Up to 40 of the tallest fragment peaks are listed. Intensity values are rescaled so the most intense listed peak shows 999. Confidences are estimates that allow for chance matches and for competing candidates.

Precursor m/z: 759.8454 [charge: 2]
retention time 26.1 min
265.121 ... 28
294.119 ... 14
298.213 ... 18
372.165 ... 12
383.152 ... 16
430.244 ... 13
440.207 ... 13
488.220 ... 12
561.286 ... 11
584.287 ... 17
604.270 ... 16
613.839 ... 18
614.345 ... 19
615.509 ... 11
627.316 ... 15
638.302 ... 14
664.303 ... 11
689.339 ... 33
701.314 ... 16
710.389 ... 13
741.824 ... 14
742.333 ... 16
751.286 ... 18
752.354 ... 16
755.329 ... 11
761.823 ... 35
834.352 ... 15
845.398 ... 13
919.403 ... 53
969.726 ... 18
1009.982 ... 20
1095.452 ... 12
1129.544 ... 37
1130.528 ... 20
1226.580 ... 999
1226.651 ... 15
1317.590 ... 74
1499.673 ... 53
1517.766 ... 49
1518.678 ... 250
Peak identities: 430.244 -> y4, 561.286 -> y5 +M, 689.339 -> y7 +GA, 919.403 -> y9 +DD, 1129.544 -> y11 +PI, 1226.580 -> y12 +P, 372.165 -> b3-H2O, 265.121 -> a2
Candidates, best first: {"YEPPIDDGAMPSAR": "90%"}
PTMs: none | Calculated monoisotopic mass: 1517.6820 Da | Mass error: -3.8 ppm | Explained intensity: 58% | Bonds covered: 6 of 13 | Observed mass: 1517.676 Da

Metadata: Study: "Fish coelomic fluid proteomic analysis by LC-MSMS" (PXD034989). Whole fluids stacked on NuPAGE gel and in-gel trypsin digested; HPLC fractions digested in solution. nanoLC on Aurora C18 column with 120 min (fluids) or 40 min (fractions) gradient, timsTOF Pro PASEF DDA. Sample details: organism: Oncorhynchus mykiss. The sample was digested using trypsin. The data come from timsTOF Pro.